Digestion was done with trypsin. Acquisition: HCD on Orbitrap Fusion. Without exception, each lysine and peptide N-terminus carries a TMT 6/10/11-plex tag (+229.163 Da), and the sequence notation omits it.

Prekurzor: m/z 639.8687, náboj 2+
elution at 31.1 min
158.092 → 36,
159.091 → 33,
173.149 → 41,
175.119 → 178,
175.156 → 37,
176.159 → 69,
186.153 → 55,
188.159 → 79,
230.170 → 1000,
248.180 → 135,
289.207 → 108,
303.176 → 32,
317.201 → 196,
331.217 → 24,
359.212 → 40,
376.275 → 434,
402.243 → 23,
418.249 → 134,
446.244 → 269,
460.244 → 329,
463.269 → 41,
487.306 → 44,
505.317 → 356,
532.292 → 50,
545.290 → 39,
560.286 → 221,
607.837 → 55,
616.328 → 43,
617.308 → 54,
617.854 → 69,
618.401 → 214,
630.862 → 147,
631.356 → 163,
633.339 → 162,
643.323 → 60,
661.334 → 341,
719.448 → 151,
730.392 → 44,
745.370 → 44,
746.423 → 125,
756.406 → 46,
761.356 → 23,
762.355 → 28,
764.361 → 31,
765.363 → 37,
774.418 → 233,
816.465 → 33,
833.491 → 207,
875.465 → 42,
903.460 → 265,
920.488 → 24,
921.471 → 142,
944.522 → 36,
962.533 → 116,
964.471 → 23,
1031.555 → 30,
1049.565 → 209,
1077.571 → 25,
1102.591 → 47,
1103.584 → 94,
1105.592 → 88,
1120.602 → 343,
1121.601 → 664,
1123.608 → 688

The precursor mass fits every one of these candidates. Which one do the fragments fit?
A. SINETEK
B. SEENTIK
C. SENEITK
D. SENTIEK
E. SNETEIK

D, namely SENTIEK. Matched b and y ions by option: 6 for A, 6 for B, 8 for C, 12 for D and 8 for E.

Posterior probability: 99%
Peaks accounted for: 376.275 y1; 505.317 y2; 618.401 y3; 719.448 y4; 833.491 y5; 962.533 y6; 317.201 b1; 446.244 b2; 560.286 b3; 661.334 b4; 774.418 b5; 903.460 b6; 487.306 y2-H2O; 816.465 y5-NH3; 944.522 y6-H2O; 643.323 b4-H2O; 756.406 b5-H2O; 289.207 a1; 418.249 a2; 532.292 a3; 633.339 a4; 746.423 a5; 875.465 a6; 630.862 p-H2O^2; 631.356 p-NH3^2; 230.170 tag ion